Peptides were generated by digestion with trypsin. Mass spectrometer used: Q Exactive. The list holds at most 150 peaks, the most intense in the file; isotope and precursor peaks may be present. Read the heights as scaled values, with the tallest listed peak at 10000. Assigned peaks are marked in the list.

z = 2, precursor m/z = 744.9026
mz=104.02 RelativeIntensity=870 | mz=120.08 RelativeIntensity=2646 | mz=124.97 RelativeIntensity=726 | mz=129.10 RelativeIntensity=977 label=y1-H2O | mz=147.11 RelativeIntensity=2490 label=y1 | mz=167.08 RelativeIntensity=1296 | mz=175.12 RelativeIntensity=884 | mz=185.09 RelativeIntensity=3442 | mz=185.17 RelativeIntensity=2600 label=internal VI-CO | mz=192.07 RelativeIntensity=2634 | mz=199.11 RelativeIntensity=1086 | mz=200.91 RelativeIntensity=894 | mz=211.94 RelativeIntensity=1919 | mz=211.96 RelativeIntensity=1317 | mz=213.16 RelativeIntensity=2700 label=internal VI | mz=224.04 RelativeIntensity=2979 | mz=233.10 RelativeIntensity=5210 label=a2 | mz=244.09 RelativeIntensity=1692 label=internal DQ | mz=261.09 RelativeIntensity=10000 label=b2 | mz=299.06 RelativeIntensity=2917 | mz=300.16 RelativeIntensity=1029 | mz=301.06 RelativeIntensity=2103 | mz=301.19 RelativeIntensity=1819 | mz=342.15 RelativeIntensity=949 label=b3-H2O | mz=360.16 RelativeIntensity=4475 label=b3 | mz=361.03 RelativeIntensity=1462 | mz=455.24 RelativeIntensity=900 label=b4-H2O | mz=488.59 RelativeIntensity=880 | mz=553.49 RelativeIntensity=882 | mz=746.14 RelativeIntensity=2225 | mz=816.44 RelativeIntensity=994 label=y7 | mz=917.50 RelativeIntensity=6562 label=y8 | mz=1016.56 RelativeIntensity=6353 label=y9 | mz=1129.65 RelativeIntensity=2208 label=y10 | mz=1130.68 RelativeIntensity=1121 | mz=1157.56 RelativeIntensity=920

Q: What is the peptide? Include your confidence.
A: EMVIVTDDQVVIK, 99%